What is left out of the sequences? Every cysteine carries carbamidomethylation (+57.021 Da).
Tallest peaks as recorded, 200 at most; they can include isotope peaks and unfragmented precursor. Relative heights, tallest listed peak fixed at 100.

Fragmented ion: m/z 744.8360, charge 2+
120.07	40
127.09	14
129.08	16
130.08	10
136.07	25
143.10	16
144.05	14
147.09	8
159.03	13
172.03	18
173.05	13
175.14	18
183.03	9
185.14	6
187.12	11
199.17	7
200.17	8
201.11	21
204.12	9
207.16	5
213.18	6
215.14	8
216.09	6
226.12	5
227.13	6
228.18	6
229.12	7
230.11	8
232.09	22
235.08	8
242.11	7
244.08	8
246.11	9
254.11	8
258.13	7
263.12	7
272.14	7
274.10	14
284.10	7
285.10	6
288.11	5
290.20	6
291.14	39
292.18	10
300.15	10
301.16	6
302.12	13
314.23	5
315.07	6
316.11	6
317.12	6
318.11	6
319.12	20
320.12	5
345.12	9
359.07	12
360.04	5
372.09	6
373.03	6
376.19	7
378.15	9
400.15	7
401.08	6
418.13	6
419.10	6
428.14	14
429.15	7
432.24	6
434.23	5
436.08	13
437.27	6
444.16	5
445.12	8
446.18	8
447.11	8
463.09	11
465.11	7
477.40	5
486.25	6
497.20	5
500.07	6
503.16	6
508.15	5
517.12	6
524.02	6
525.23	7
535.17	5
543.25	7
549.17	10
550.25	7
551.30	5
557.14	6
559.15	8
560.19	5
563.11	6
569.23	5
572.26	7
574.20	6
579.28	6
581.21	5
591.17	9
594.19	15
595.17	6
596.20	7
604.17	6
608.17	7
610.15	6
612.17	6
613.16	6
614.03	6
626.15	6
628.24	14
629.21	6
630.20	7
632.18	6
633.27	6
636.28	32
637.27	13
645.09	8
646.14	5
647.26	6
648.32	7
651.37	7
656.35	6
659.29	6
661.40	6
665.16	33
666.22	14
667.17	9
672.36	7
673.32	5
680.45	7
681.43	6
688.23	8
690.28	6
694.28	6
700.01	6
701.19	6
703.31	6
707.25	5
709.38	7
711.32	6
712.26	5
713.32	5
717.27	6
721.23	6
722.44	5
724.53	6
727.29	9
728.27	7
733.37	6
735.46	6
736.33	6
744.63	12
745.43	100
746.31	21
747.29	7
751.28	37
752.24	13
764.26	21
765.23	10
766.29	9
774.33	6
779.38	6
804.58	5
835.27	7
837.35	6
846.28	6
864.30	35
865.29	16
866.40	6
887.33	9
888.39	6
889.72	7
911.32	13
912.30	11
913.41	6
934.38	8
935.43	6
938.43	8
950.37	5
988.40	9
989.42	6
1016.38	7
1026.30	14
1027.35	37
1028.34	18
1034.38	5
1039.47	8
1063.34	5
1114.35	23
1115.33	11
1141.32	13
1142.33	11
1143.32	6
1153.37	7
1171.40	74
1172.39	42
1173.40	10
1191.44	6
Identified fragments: 120.07 is F immonium, 175.14 is y1+, 183.03 is b2-H2O+, 201.11 is b2+, 274.10 is y2+, 434.23 is y3+, 445.12 is b4-H2O+, 463.09 is b4+, 594.19 is y4+, 595.17 is y4+ isotope, 647.26 is y5-H2O+, 665.16 is y5+, 666.22 is y5+ isotope, 707.25 is b6-H2O+, 764.26 is y6+, 765.23 is y6+ isotope, 911.32 is y7+, 1026.30 is y8+
Top hit: ISFDDFVACCVR
Probability correct: 99%
Modified residues: only the fixed ones | Monoisotopic mass: 1487.6537 Da | Precursor mass error: +2.5 ppm | Share of listed intensity explained: 13% | Bonds covered: 9 of 11 | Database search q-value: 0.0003 | Observed mass: 1487.657 Da | Order taken from the database: I1-S2, F3-D4

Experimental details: Source species: Exaiptasia diaphana. Proteolysis: trypsin. Instrument: Orbitrap Fusion Lumos; fragmentation: HCD. Fragment m/z values are accurate only to about 0.5.